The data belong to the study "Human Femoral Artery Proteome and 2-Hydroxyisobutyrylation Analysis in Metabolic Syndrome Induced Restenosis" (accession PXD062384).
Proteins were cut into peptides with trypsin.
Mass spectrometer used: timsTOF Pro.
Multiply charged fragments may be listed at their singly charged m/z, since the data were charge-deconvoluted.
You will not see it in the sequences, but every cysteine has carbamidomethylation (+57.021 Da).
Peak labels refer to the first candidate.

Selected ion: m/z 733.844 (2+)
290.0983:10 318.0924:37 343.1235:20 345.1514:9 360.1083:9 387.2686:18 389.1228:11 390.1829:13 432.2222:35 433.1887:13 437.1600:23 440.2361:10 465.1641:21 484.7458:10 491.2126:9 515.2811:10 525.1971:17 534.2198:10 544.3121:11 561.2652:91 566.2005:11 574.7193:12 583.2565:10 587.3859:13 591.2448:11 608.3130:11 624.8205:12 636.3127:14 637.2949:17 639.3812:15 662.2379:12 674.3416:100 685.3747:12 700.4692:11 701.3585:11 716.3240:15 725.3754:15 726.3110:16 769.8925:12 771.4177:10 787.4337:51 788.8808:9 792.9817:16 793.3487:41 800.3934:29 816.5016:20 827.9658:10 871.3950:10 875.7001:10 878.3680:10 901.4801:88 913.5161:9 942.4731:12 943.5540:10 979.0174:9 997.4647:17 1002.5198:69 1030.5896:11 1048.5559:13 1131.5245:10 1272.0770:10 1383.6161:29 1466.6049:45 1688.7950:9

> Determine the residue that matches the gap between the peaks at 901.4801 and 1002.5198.
Peak-to-peak difference 101.0397; matches threonine (T), residue mass 101.0477.

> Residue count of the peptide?
12 amino acid residues.

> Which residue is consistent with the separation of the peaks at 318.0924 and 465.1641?
That is a gap of 147.0717, so it matches phenylalanine (F) (residue mass 147.0684).

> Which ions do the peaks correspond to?
432.2222 y3 +QER
561.2652 y4 +E
674.3416 y5 +L
787.4337 y6 +L
901.4801 y7 +N
1002.5198 y8 +T
318.0924 b3 +SDD
465.1641 b4 +F
566.2005 b5 +T
793.3487 b7 +NL
662.2379 b6-H2O
290.0983 a3

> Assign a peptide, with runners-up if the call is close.
  SDDFTNLLEQER (very strong, 99%)

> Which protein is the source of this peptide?
Filamin-A-interacting protein 1 (FILIP1, Q7Z7B0), residues 197 to 208.

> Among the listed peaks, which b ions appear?
b3, b4, b5 and b7.